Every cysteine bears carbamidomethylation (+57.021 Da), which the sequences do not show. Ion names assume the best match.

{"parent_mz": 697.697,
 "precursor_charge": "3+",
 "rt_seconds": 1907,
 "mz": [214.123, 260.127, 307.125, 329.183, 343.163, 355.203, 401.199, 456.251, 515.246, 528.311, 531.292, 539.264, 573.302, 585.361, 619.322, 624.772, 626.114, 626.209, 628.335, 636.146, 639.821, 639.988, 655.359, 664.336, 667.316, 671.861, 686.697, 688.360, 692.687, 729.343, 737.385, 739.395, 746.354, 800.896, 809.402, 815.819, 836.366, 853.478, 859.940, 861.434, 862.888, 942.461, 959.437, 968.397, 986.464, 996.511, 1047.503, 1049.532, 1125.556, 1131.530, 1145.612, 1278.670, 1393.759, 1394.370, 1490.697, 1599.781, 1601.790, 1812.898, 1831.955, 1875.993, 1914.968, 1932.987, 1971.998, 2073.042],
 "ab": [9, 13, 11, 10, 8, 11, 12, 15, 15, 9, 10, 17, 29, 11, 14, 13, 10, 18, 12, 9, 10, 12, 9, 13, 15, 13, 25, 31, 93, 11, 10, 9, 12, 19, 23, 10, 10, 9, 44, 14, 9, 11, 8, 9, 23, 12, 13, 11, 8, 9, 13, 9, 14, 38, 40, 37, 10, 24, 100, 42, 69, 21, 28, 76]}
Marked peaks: [(737.385, "y(6)"), (1145.612, "y(10)"), (573.302, "y(10)^2+"), (688.360, "y(12)^2+ +VM"), (809.402, "y(14)^2+ +QN"), (859.940, "y(15)^2+ +T"), (1831.955, "y(16) +L"), (1932.987, "y(17) +T"), (260.127, "b(3) +TGT"), (1047.503, "b(10)"), (1599.781, "y(14)-H2O"), (800.896, "y(14)-NH3^2+"), (1914.968, "y(17)-H2O"), (1971.998, "y(18)-H2O"), (355.203, "b(4)-H2O"), (456.251, "b(5)-H2O"), (1812.898, "b(17)-H2O")]
Candidate: TGTLTQNVMTVAHVVYDNK (90%)
Mods: none
Molecular formula: C90H147N25O30S
Calculated mass: 2090.0466 Da
Bond coverage: 8 of 18
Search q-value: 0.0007
Stretches of unproven order: T1-G2, Q6-N7, V8-M9, V11-H13, V14-K19

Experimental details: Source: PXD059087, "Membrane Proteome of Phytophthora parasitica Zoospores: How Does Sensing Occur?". The sample material stems from Phytophthora nicotianae. The sample: material: zoospore flagella membrane fraction; time: zoospore stage; medium: V8 liquid medium, then 2% water agar for 7 days, zoospores released in water; extract: membrane-enriched (Mem-PER), SDS-PAGE gel band in-gel tryptic digest. Proteolysis was carried out with trypsin. Source instrument: timsTOF Pro.